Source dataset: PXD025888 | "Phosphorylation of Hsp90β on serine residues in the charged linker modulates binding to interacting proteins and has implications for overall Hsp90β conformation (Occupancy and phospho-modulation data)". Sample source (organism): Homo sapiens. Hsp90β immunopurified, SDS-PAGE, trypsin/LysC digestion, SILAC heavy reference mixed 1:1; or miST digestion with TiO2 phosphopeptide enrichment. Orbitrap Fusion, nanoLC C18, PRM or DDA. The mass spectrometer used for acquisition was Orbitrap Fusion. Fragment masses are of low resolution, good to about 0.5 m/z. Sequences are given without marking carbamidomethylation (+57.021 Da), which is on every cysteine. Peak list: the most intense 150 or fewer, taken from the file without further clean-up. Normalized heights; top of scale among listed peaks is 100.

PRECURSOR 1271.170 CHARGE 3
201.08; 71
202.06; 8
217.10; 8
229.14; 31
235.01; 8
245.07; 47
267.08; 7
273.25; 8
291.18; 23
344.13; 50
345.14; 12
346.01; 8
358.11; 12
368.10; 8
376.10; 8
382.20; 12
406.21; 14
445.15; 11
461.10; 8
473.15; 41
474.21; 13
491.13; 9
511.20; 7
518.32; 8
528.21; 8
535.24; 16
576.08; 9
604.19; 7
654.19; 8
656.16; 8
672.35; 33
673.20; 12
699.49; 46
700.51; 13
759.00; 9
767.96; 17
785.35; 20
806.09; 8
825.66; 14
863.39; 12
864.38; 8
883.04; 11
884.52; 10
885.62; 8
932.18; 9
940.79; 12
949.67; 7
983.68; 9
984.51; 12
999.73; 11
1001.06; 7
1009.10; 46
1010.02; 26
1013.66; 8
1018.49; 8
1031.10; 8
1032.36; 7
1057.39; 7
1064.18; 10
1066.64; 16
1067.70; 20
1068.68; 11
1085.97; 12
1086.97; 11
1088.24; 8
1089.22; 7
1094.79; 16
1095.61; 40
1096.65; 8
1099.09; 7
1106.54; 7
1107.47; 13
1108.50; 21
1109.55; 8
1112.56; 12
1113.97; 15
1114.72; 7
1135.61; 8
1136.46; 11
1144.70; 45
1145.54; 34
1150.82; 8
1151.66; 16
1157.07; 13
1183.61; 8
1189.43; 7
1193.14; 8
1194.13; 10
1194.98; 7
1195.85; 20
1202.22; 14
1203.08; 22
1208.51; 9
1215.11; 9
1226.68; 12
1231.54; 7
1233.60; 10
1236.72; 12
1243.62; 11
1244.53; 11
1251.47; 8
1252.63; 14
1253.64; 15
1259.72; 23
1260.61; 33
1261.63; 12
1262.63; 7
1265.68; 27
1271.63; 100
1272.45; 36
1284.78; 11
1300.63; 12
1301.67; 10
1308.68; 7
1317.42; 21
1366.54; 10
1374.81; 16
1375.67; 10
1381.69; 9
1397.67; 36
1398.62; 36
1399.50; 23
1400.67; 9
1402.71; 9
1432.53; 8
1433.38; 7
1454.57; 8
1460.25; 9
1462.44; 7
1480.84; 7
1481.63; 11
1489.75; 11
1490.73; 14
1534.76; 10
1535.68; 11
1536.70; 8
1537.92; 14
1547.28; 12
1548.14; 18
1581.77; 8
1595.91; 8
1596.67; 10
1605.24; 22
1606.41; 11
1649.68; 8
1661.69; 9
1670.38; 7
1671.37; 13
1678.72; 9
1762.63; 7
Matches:
1. DLDEMDDDDDDDDVGDHDDDHPGMEVVLHEDK(+8)K(+8)	99%
PTMs: a heavy SILAC label on K32 and a heavy SILAC label on K33 | Monoisotopic mass: 3810.4876 Da | Cleavages seen: 25 of 32 | From protein: 116 kDa U5 small nuclear ribonucleoprotein component (EFTUD2, Q15029) | Residues: 32-64 | Measured neutral mass: 3810.488 Da | Order not shown by the fragments: D1-L2, V14-G15, H17-D20
Peak labels:
291.18 y2
406.21 y3
535.24 y4
672.35 y5
785.35 y6
884.52 y7
983.68 y8
1112.56 y9
1243.62 y10
1300.63 y11
1397.67 y12
699.49 y12^2+
1534.76 y13
1009.10 y17^2+
1066.64 y18^2+
1144.70 y20^2+
1202.22 y21^2+
1259.72 y22^2+
1374.81 y24^2+
1432.53 y25^2+
1489.75 y26^2+
1547.28 y27^2+
1670.38 y29^2+
229.14 b2
344.13 b3
473.15 b4
604.19 b5
273.25 y2-H2O
201.08 a2
445.15 a4
474.21 b4 isotope
673.20 y5 isotope
1301.67 y11 isotope
1398.62 y12 isotope
1535.68 y13 isotope